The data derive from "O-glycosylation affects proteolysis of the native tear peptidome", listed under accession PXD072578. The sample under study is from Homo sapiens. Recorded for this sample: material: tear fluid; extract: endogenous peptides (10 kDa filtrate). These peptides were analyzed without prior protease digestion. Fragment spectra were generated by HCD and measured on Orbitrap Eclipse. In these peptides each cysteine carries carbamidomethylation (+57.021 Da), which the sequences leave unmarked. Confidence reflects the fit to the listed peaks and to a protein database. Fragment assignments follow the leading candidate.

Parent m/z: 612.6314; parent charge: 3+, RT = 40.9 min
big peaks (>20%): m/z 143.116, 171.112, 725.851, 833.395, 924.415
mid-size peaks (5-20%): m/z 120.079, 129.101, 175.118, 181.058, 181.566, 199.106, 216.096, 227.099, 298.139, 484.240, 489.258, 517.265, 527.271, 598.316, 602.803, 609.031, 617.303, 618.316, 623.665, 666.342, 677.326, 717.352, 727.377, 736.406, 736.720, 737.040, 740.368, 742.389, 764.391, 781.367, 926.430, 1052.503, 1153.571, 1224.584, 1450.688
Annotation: y1 = 175.12 | y3 = 489.26 | y4 = 617.30 | y5 = 764.39 | y6 = 924.42 | y7 = 1052.50 | y8 = 1153.57 | y9 = 1224.58 | y10^2 = 677.33 | y11 = 1450.69 | y11^2 = 725.85 | y13^2 = 833.40 | b2 = 171.11 | y12-17^2 = 781.37 | a2 = 143.12 | internal SQ = 216.10 | internal PEA = 298.14 | F immonium = 120.08
Ranking:
1) AVSQPEATKCFQWQR, near certain, 99%
Calculated monoisotopic mass: 1834.8785 Da
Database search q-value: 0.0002
Protein match: Lactotransferrin (LTF, P02788)